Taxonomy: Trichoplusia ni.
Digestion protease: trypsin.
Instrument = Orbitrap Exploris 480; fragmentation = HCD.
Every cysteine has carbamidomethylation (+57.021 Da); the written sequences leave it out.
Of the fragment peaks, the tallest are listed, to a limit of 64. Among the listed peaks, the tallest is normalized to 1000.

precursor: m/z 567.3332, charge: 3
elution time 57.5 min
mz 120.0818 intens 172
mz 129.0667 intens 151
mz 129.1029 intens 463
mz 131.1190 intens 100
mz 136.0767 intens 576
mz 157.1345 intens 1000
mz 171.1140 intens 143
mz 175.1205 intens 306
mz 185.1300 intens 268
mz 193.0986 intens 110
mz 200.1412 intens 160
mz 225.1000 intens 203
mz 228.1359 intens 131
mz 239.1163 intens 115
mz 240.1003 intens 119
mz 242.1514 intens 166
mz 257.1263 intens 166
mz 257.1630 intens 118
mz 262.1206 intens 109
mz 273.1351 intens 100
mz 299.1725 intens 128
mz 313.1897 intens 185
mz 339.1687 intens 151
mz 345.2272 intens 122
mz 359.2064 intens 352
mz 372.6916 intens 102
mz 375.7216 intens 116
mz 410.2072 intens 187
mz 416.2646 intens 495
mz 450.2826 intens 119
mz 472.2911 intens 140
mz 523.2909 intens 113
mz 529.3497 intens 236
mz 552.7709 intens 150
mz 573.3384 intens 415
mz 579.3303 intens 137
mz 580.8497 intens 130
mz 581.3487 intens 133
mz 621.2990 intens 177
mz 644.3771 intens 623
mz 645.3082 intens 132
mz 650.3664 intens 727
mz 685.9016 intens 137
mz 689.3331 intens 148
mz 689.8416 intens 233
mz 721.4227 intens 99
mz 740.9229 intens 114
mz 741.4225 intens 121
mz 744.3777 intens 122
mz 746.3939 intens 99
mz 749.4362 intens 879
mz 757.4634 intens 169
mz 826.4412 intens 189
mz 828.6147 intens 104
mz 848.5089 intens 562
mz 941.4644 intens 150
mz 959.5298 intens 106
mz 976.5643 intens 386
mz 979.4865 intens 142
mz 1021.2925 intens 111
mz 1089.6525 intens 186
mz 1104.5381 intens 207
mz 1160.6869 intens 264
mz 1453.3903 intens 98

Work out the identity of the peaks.
450.2826 is y3 | 579.3303 is y4 | 650.3664 is y5 | 749.4362 is y6 | 848.5089 is y7 | 976.5643 is y8 | 1089.6525 is y9 | 1160.6869 is y10 | 580.8497 is y10++ | 185.1300 is b2 | 313.1897 is b3 | 129.1029 is y1-H2O | 959.5298 is y8-NH3 | 685.9016 is y12-NH3++ | 523.2909 is b5-NH3 | 157.1345 is a2 | 299.1725 is internal-QVA | 120.0818 is imm. F | 581.3487 is y10++ 13C

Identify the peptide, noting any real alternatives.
{"ALQQVALQVVAEFRK": 0.99}

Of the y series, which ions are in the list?
y3, y4, y5, y6, y7, y8, y9 and y10.

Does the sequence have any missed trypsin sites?
1, namely after R14.

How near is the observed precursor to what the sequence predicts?
Taking 567.3333 as the calculated m/z, the error equals -0.2 ppm.